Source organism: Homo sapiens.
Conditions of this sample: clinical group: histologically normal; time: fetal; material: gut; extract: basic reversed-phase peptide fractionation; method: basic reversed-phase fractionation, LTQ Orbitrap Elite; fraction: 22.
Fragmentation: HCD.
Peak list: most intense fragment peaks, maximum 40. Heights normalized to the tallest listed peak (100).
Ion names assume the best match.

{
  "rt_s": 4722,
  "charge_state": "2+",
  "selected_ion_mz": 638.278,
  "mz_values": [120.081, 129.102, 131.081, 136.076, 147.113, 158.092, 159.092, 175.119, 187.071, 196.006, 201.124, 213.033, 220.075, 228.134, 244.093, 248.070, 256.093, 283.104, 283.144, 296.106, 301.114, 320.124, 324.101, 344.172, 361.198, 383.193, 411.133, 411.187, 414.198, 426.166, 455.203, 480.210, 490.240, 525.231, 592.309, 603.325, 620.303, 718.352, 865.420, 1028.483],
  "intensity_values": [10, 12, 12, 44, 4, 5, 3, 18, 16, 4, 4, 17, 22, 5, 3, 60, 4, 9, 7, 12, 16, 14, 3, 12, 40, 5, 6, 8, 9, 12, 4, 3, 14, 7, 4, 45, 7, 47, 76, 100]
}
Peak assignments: 175.119 is y1 +R, 361.198 is y2 +W, 490.240 is y3 +E, 603.325 is y4 +I, 718.352 is y5 +D, 865.420 is y6 +F, 1028.483 is y7 +Y, 248.070 is b2 +SC[Carbamidomethyl], 411.133 is b3 +Y, 158.092 is y1-NH3, 344.172 is y2-NH3, 220.075 is a2, 296.106 is internal-C[Carbamidomethyl]Y-CO, 324.101 is internal-C[Carbamidomethyl]Y, 426.166 is internal-YFD, 120.081 is imm(F), 136.076 is imm(Y), 159.092 is imm(W)
Peptide: SC[Carbamidomethyl]YFDIEWR 0.99
Modifications: carbamidomethylation on C2
Elemental formula: C58H78N14O17S
Monoisotopic mass: 1274.5390 Da
Share of listed intensity explained: 75%
Bonds covered: 7 of 8
Protein match: Fascin (FSCN1, Q16658)
Protein positions: 333-341
Organism: Homo sapiens
Measured neutral mass: 1274.541 Da
Order taken from the database: S1-C2